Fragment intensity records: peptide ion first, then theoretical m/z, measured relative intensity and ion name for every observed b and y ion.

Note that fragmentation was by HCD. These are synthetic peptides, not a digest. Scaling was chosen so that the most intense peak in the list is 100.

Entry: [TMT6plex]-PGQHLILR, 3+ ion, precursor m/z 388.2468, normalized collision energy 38
175.12	66	y_1
288.20	23	y_2
325.18	13	b_4(2+)
326.22	8	y_5(2+)
381.73	5	b_5(2+)
384.24	48	b_2
401.29	79	y_3
512.30	100	b_3
514.37	65	y_4
649.36	13	b_4
651.43	10	y_5
836.51	5	y_7

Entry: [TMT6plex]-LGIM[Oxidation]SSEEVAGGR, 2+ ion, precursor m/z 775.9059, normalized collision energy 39
175.12	53	y_1
232.14	8	y_2
289.16	20	y_3
343.25	100	b_1
360.20	27	y_4
400.28	97	b_2
459.27	69	y_5
513.36	76	b_3
588.31	47	y_6
660.40	11	b_4
717.35	19	y_7
747.43	7	b_5
804.38	36	y_8
834.46	5	b_6
891.42	43	y_9
963.50	7	b_7
1092.54	15	b_8
1191.61	3	b_9
1208.56	8	y_12
1262.65	3	b_10

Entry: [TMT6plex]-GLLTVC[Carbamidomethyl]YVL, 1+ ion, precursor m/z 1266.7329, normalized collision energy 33
287.19	18	b_1
400.28	58	b_2
513.36	58	b_3
614.41	100	b_4
713.48	67	b_5
873.51	85	b_6
1036.57	68	b_7
1135.64	60	b_8

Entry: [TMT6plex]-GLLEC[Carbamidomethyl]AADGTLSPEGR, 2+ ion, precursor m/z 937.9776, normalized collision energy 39
175.12	36	y_1
232.14	91	y_2
287.19	77	b_1
400.28	100	b_2
458.24	55	y_4
513.36	55	b_3
545.27	20	y_5
642.40	70	b_4
658.35	23	y_6
759.40	13	y_7
816.42	18	y_8
931.45	5	y_9
1002.49	6	y_10
1059.53	23	b_8
1073.52	9	y_11
1116.56	13	b_9
1217.60	23	b_10
1233.55	41	y_12
1330.69	9	b_11
1362.60	29	y_13
1417.72	11	b_12
1475.68	24	y_14
1514.77	4	b_13
1588.76	6	y_15

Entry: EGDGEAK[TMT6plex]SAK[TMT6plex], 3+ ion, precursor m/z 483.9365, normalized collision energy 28
187.07	13	b_2
302.10	10	b_3
376.28	42	y_1
446.31	73	y_4(2+)
447.31	27	y_2
481.82	100	y_5(2+)
534.34	77	y_3
546.34	13	y_6(2+)
574.86	29	y_7(2+)
632.37	15	y_8(2+)
660.88	10	y_9(2+)

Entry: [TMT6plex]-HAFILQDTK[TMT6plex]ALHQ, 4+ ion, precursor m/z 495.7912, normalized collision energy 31
147.08	8	y_1
184.12	2	b_1(2+)
219.64	4	b_2(2+)
284.14	23	y_2
293.17	25	b_3(2+)
349.71	18	b_4(2+)
367.23	12	b_1
397.22	2	y_3
406.26	3	b_5(2+)
428.25	2	y_9(3+)
438.27	29	b_2
463.78	9	y_6(2+)
468.26	3	y_4
470.28	3	b_6(2+)
504.97	3	b_9(3+)
521.30	30	y_7(2+)
527.80	2	b_7(2+)
585.33	100	b_3
641.87	72	y_9(2+)
698.42	51	b_4
771.95	2	y_11(2+)
792.47	2	b_10(2+)
811.50	6	b_5

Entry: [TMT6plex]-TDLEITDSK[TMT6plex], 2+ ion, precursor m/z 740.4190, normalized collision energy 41
331.22	15	b_1
376.28	42	y_1
446.24	91	b_2
463.31	100	y_2
559.33	22	b_3
578.33	14	y_3
679.38	22	y_4
688.37	64	b_4
792.47	14	y_5
801.46	15	b_5
902.50	6	b_6
921.51	8	y_6
1017.53	23	b_7
1034.59	9	y_7
1104.56	2	b_8
1149.62	5	y_8

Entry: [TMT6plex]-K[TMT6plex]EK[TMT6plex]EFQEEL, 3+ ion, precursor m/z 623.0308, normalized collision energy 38
132.10	77	y_1
261.14	9	y_2
294.22	27	b_1(2+)
358.74	45	b_2(2+)
390.19	5	y_3
518.25	5	y_4
537.37	27	b_3(2+)
587.43	14	b_1
601.89	86	b_4(2+)
675.42	73	b_5(2+)
716.47	9	b_2
739.45	100	b_6(2+)
803.97	95	b_7(2+)
868.50	36	b_8(2+)
1151.61	14	y_7
1280.66	9	y_8

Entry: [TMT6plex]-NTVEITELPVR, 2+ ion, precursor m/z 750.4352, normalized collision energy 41
175.12	95	y_1
274.19	5	y_2
344.21	53	b_1
371.24	31	y_3
445.26	67	b_2
484.32	30	y_4
544.33	42	b_3
613.37	4	y_5
673.37	100	b_4
714.41	3	y_6

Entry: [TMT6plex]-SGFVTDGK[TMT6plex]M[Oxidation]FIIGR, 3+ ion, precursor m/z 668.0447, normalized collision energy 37
175.12	100	y_1
232.14	18	y_2
317.20	29	b_1
345.22	18	y_3
374.22	18	b_2
458.31	12	y_4
521.29	47	b_3
583.85	53	y_8(2+)
605.38	18	y_5
620.36	35	b_4
625.86	35	b_8(2+)
699.38	12	b_9(2+)
721.41	12	b_5
741.42	24	y_11(2+)
772.91	12	b_10(2+)
829.45	12	b_11(2+)
836.44	88	b_6
914.51	6	b_13(2+)